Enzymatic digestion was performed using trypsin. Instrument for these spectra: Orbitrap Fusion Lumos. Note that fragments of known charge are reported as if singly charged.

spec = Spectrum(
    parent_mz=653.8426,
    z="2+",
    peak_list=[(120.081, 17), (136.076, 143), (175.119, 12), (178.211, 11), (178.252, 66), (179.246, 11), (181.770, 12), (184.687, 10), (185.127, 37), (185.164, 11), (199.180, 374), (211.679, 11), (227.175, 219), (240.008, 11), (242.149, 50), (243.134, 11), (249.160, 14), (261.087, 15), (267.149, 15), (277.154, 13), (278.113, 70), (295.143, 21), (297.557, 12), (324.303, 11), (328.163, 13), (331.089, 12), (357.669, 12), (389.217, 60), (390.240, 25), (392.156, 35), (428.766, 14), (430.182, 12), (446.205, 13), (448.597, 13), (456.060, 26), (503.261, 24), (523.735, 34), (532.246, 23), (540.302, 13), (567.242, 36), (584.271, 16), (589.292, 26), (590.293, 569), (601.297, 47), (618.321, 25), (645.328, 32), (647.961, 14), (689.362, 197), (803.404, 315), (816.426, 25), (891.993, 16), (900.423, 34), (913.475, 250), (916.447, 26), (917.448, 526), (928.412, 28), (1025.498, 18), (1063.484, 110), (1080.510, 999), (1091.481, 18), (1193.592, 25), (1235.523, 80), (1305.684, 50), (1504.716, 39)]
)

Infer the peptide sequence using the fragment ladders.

Precursor m/z = 653.8426, charge = 2+, neutral mass = 1305.671 Da.

The y ladder begins at 19.018 (water plus a proton) and is read from the C-terminus:
y1 185.127: +166.109 = R(+10.01)
y2 242.149: +57.022 = G
y3 389.217: +147.068 = F
y4 503.261: +114.044 = N
y5 590.293: +87.032 = S
y6 689.362: +99.069 = V
y7 803.404: +114.042 = N
y8 917.448: +114.044 = N
y9 1080.510: +163.062 = Y
y10 1193.592: +113.082 = L/I
Going from the last y ion to the whole peptide (MH+): 113.09 = L/I

Starting from a proton (1.007), the b series reads from the N-terminus:
b2 227.175: +226.168 = perhaps L/I + L/I
b3 390.240: +163.065 = Y
b5 618.321: +228.081 = perhaps M + P, or N + N (order unknown)

LLYNNVSNFGR[Label:13C(6)15N(4)], calculated mass 1305.671 Da, is the peptide that was matched. The masses do not tell L from I, so that choice is not read from the ladders.

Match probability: 0.99
Peak annotations:
120.08  F immonium
136.08  Y immonium
185.13  y1
199.18  a2
227.18  b2
242.15  y2
249.16  internal LY-CO
277.15  internal LY
278.11  internal YN
328.16  internal NNV
389.22  y3
390.24  b3
392.16  internal YNN
503.26  y4
532.25  y9-NH3 2+
590.29  y5
601.30  b5-NH3
618.32  b5
645.33  p-NH3 2+
689.36  y6
803.40  y7
900.42  y8-NH3
917.45  y8
1063.48  y9-NH3
1080.51  y9
1193.59  y10